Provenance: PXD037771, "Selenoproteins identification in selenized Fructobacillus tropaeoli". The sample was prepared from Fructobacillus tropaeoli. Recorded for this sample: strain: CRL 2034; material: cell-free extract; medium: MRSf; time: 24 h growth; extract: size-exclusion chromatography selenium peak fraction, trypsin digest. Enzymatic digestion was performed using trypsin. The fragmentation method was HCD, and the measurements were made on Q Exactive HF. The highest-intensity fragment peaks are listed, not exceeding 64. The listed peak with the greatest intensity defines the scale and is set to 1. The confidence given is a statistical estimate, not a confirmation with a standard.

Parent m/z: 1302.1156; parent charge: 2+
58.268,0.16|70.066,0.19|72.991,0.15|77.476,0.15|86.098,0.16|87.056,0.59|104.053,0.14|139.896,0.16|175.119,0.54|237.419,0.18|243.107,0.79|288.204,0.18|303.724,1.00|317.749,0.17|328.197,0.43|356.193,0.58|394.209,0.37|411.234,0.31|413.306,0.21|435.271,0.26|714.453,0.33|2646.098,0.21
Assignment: GANLMQAYDNEVGAGTQSPYTFLR
How sure: 60%
Neutral mass: 2602.217 Da
What each peak is: {"243.107": "b3", "87.056": "immonium N", "356.193": "b4", "175.119": "y1", "328.197": "a4", "435.271": "y3", "70.066": "immonium P", "288.204": "y2", "86.098": "immonium L/I", "104.053": "immonium M"}